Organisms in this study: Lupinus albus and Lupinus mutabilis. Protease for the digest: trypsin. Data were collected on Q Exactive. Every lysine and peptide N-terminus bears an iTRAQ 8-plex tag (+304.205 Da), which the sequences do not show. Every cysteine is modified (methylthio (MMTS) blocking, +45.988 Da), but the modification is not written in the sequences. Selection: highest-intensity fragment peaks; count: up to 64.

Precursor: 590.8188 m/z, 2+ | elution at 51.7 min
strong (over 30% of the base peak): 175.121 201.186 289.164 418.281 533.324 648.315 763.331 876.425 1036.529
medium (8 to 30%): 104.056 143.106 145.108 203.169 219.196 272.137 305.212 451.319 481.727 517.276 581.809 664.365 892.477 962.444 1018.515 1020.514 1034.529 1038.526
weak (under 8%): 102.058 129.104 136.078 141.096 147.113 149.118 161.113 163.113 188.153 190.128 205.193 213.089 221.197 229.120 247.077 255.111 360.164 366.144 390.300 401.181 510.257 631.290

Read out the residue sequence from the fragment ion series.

Charge 2+ and m/z 590.8188 put the neutral mass of the precursor at 1179.623 Da.

Reading the y ions from the C-terminus, with water plus a proton (19.018) as the start:
y1 175.121: +156.103 = R
y2 289.164: +114.043 = N
y4 517.276: +228.112 = a mass that would fit D + L/I, or E + V, or M + P
y5 648.315: +131.039 = M
y6 763.331: +115.016 = D
MH+ - last y ion: 417.30 = L/I with the terminal +304.21

Series: b; read from: N-terminus; start: a proton (1.007):
b2 533.324: +532.317 = a mass that would fit D + L/I, or E + V, or M + P, after taking off the terminal +304.21
b3 664.365: +131.041 = M
b5 892.477: +228.112 = a mass that would fit D + L/I, or E + V, or M + P
From the end of the b ladder to the whole peptide (MH+, less water): 270.14 = a mass that would fit N + R

From these steps alone: LDM[228.112 Da]NR. Leu and Ile weigh the same, so both are written L.

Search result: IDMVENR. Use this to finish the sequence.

The gap of 228.112 is VE, calculated 228.111.
The whole peptide comes to 1179.622 Da, against 1179.623 measured.

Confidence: good
Identified fragments:
immonium M: 104.056
y1: 175.121
internal VE: 229.120
internal DM: 247.077
y2-NH3: 272.137
y2: 289.164
tag ion: 305.212
a1: 390.300
y3-NH3: 401.181
y4: 517.276
b2: 533.324
parent-H2O 2+: 581.809
y5-NH3: 631.290
y5: 648.315
b3: 664.365
y6: 763.331
b5: 892.477